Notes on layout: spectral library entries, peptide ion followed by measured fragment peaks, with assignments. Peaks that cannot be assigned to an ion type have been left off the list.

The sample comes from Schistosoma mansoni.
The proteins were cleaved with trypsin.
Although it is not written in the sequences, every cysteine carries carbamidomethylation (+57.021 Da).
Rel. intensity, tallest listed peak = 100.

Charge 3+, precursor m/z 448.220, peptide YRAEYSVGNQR
101.072 9 imm Q
102.055 5 imm E
112.087 5 imm R-NH3
136.076 60 imm Y
159.112 4 int. SV-CO
175.119 25 y1+
187.108 4 int. SV
286.151 3 y2-NH3+
303.145 3 b2-NH3+
303.178 3 y2+
417.221 3 y3+
457.216 6 y4-NH3+
474.243 100 y4+
492.254 4 a4+
520.250 25 b4+
573.311 19 y5+
660.346 10 y6+
683.315 19 b5+
742.352 18 a6+
752.337 24 b6-H2O+
770.346 19 b6+
Confidence: firm, 99%

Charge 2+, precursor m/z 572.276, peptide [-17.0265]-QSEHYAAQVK
84.045 32 a1+
84.081 70 imm K-NH3
101.071 18 imm Q
101.108 2 imm K
102.056 12 imm E
110.072 55 imm H
129.102 100 y1-H2O+
130.086 46 y1-NH3+
136.076 3 imm Y
147.113 53 y1+
199.072 1 b2+
200.103 7 int. AQ
228.171 4 y2-H2O+
235.108 3 int. YA
246.181 22 y2+
267.109 3 int. EH
271.140 8 int. AAQ
273.135 4 int. HY-CO
301.129 2 int. HY
356.230 2 y3-H2O+
357.213 4 y3-NH3+
374.239 2 y3+
434.204 3 int. YAAQ
437.179 50 a4+
445.278 14 y4+
447.161 3 b4-H2O+
465.173 69 b4+
516.314 26 y5+
600.241 30 a5+
628.237 64 b5+
662.347 2 y6-NH3+
679.378 39 y6+
699.273 95 b6+
752.305 4 b7-H2O+
770.312 90 b7+
816.436 16 y7+
880.362 3 b8-H2O+
898.370 62 b8+
969.444 3 a9+
997.438 5 b9+
1143.551 25 parent+
Confidence: firm, 99%

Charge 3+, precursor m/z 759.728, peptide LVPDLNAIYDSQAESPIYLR
158.092 10 y1-NH3+
175.119 49 y1+
185.092 6 int. SP
185.165 56 a2+
199.072 6 int. ES-H2O
200.139 46 int. LN-CO
201.123 11 int. DL-CO
213.088 26 int. PD
213.159 14 b2+
216.098 8 int. SQ
217.082 7 int. ES
228.134 10 int. LN
229.118 9 int. DL
279.097 12 int. YD
288.202 11 y2+
299.172 12 int. LNA
326.172 22 int. PDL
440.214 23 int. PDLN
451.268 23 y3+
511.251 52 int. PDLNA
564.355 7 y4+
624.334 48 int. PDLNAI
661.404 100 y5+
748.436 91 y6+
877.481 99 y7+
948.511 100 y8+
1059.556 9 y9-NH3+
1076.581 13 y9+
1441.696 26 y12+
Confidence: firm, 99%

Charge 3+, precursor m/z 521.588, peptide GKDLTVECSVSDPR
133.043 7 imm C(cam)
158.093 1 y1-NH3+
173.129 3 int. TV-CO
175.119 12 y1+
186.124 3 b2+
201.123 5 int. TV
229.119 2 int. DL
254.161 2 y2-H2O+
255.145 4 y2-NH3+
272.070 1 int. EC-H2O
272.172 100 y2+
283.140 1 b3-H2O+
290.080 2 int. EC
301.151 2 b3+
312.155 2 int. DLT-H2O
330.166 2 int. DLT
414.235 2 b4+
474.231 6 y4+
497.272 3 b5-H2O+
515.283 3 b5+
573.300 4 y5+
596.340 2 b6-H2O+
614.351 5 b6+
660.332 8 y6+
725.383 1 b7-H2O+
743.392 2 b7+
820.360 3 y7+
Confidence: firm, 99%

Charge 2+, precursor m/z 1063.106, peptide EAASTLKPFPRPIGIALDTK
147.110 7 y1+
183.149 4 int. PI-CO
201.087 4 b2+
211.144 2 int. PI
242.149 3 int. GIA
242.186 2 int. LK
248.160 12 y2+
254.113 2 b3-H2O+
272.125 4 b3+
341.146 2 b4-H2O+
442.193 8 b5-H2O+
460.199 2 b5+
476.268 2 y4+
498.284 1 int. PFPR
547.310 2 y5+
555.272 2 b6-H2O+
1054.117 2 parent-H2O++
1180.703 9 y11+
1406.795 10 y13-H2O+
1424.827 100 y13+
1552.911 15 y14+
1878.041 7 b18+
Confidence: firm, 99%